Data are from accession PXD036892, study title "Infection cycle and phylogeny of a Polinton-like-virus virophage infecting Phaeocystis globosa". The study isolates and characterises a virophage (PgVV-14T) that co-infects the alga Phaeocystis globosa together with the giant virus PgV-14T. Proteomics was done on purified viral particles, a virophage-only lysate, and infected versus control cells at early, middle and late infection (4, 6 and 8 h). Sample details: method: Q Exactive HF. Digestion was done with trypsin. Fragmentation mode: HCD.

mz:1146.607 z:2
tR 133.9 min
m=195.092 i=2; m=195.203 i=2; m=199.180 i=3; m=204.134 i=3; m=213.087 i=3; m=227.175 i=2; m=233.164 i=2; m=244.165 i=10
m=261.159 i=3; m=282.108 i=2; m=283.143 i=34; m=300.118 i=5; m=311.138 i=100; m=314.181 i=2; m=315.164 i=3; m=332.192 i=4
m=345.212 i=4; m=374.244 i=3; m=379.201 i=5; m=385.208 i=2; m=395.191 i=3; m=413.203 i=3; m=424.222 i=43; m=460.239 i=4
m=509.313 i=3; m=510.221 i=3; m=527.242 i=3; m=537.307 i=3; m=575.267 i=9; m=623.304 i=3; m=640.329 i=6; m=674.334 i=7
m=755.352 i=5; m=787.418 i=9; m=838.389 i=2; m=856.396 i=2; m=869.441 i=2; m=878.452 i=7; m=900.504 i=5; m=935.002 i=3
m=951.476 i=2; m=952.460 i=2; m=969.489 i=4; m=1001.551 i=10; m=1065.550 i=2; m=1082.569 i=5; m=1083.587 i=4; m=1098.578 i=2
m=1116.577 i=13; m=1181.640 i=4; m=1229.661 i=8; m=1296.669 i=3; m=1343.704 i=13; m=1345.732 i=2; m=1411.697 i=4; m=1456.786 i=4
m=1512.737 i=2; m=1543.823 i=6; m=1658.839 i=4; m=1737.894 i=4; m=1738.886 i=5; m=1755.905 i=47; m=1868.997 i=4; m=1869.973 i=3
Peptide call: YFILPDSLNLDTLLVDDTPK (very strong, 99%)
Mods: none | Formula: C106H166N22O34 | Calculated monoisotopic mass: 2291.1937 Da | Explained intensity: 85% | Protein match: Small nuclear ribonucleoprotein Sm D1 (PANT1444_LOCUS1048, A0A7S0H687) | Measured neutral mass: 2291.199 Da | Residues whose order the peaks leave open: Y1-F2, P19-K20
Fragment annotation: 199.180 (IL-CO internal); 213.087 (PD internal); 227.175 (IL internal); 233.164 (FI-CO internal); 244.165 (y_2); 261.159 (FI internal); 282.108 (PDS-H2O internal); 283.143 (a_2); 300.118 (PDS internal); 311.138 (b_2); 315.164 (SLN internal); 345.212 (y_3); 374.244 (FIL internal); 413.203 (LPDS internal); 424.222 (b_3); 460.239 (y_4); 509.313 (a_4); 527.242 (PDSLN internal); 537.307 (b_4); 575.267 (y_5); 640.329 (PDSLNL internal); 674.334 (y_6); 787.418 (y_7); 869.441 (y_16-H2O^2); 878.452 (y_16^2); 900.504 (y_8); 935.002 (y_17^2); 1001.551 (y_9); 1116.577 (y_10); 1229.661 (y_11); 1343.704 (y_12); 1456.786 (y_13); 1543.823 (y_14); 1658.839 (y_15); 1737.894 (y_16-H2O); 1738.886 (y_16-NH3); 1755.905 (y_16); 1868.997 (y_17)